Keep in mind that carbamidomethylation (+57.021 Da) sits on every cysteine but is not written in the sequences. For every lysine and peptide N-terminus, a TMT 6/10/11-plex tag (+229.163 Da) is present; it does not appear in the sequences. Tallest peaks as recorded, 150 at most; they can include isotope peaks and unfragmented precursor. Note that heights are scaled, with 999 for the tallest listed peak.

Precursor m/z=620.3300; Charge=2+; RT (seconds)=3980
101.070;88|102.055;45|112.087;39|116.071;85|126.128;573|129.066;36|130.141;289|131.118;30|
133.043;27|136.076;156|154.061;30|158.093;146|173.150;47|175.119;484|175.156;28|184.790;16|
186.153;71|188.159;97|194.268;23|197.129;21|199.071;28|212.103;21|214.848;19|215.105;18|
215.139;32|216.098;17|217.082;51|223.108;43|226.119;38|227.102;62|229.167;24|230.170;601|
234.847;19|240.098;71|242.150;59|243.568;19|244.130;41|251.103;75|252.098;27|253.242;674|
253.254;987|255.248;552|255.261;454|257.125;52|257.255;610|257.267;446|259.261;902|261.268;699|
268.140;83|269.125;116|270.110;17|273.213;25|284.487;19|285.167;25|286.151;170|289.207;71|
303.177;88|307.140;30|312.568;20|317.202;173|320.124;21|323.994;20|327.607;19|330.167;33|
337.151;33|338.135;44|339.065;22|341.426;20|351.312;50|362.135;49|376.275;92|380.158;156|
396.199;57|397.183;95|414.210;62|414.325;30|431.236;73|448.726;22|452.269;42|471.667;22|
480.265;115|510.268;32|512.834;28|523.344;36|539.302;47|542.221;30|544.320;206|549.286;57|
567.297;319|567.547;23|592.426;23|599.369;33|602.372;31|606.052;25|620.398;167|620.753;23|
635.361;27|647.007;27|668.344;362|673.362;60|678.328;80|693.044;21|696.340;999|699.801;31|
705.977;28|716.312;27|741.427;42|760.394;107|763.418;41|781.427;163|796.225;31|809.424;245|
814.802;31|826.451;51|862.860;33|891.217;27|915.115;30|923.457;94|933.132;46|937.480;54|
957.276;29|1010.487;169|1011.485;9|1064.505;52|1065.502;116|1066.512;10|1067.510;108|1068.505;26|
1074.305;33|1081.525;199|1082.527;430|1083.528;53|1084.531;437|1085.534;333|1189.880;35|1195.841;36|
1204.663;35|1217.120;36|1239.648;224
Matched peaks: y1+ +R (175.119) | y2+ +Q (303.177) | y3+ +Q (431.236) | y4+ +L (544.320) | y5+ +E (673.362) | y6+ +S (760.394) | y7+ +Y (923.457) | b1+ +S (317.202) | b2+ +Y (480.265) | b3+ +S (567.297) | b4+ +E (696.340) | b5+ +L (809.424) | b6+ +Q (937.480) | y1-NH3+ (158.093) | y2-H2O+ (285.167) | y2-NH3+ (286.151) | y3-NH3+ (414.210) | b3-H2O+ (549.286) | b4-H2O+ (678.328) | a1+ (289.207) | a2+ (452.269) | a3+ (539.302) | a4+ (668.344) | a5+ (781.427) | p+ (1239.648) | int(SEL) (330.167) | immonium Q (101.070) | immonium E (102.055) | immonium R-NH3 (112.087) | immonium Y (136.076) | tag ion (230.170) | reporter (126.128) | reporter (130.141)
Possible peptides:
1. SYSELQQR | 0.99
Modifications: only the fixed ones
Elemental formula: C50[13C]4H87N14[15N]O18
Intensity explained: 37%
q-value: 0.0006
Source protein: non-specific serine/threonine protein kinase (MGAL_10B030722, A0A8B6GUF9)

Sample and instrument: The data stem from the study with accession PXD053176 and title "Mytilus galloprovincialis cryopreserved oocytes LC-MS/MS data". organism=Mytilus galloprovincialis. Proteins were digested with trypsin. Data were collected on LTQ Orbitrap Elite.